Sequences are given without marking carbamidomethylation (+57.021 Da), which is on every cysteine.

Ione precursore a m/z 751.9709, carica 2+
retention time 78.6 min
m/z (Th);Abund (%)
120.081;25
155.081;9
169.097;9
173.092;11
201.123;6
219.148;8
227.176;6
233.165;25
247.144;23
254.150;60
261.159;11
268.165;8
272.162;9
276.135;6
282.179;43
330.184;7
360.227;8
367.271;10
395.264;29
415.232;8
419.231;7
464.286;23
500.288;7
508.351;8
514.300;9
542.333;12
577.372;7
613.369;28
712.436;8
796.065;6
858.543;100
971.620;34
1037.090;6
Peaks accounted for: y4 (464.29); y5 +I (577.37); y8 +PAL (858.54); y9 +L (971.62); b2 +AT (173.09); b3 +V (272.16); b4 +F (419.23); b2-H2O (155.08); b3-H2O (254.15); b5-H2O (514.30); internal PA (169.10); internal TV (201.12); internal VF-CO (219.15); internal LL (227.18); internal FL-CO (233.17); internal VF (247.14); internal FL (261.16); internal LPA (282.18); internal VFL (360.23); internal LLPA (395.26); internal PALIF (542.33); internal PALIFA (613.37); immonium F (120.08)
Rank 1: ATVFLLPALIFAVK - very high, 99%
Precursor error: +0.0 ppm
Explained intensity: 87%
From protein: Prominin-1 (PROM1, O43490)
Residues: 801-814
Taxon: Homo sapiens
Precursor neutral mass: 1501.927 Da

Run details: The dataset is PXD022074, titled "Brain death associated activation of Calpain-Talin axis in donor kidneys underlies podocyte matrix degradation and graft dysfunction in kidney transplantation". Origin (species): Homo sapiens. Conditions of this sample: run type: fraction series; material: kidney cortex biopsy, pooled; fraction: gel slice 07. Digestion was done with trypsin. Mass spectrometer: Q Exactive HF.